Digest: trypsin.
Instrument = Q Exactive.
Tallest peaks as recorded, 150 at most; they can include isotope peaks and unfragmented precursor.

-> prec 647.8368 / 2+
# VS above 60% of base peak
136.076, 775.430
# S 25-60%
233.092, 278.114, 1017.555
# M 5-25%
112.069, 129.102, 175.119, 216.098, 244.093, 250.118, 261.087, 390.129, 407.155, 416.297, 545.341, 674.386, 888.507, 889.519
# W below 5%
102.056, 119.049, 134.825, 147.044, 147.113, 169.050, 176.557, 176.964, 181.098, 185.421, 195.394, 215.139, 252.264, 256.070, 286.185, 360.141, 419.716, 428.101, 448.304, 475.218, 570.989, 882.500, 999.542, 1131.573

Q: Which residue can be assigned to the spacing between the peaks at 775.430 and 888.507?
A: The gap amounts to 113.077; the matching residue is leucine or isoleucine (L/I) at residue mass 113.084.

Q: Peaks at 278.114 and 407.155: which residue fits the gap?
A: The gap equals 129.041 and corresponds to glutamate (E), which has a residue mass of 129.043.

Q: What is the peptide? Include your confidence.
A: YNELTEELKR
Assignment confidence: very strong, 99%
Competing matches: none close

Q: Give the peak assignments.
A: 102.056 (immonium E) | 136.076 (immonium Y) | 175.119 (y1) | 215.139 (internal LT) | 216.098 (internal NE-CO) | 244.093 (internal NE) | 250.118 (a2) | 261.087 (b2-NH3) | 278.114 (b2) | 286.185 (y2-NH3) | 360.141 (internal TEE) | 390.129 (b3-NH3) | 407.155 (b3) | 416.297 (y3) | 545.341 (y4) | 674.386 (y5) | 775.430 (y6) | 888.507 (y7) | 999.542 (y8-H2O) | 1017.555 (y8)

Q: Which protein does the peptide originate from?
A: Chaperone protein DnaK (dnaK, S6A8V5, Treponema pedis), residues 77 to 86.

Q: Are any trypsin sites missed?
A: After K9; 1 in total.

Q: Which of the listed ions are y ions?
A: y1, y3, y4, y5, y6, y7 and y8.

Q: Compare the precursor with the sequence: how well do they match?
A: Error +2.0 ppm vs. calculated m/z 647.8355.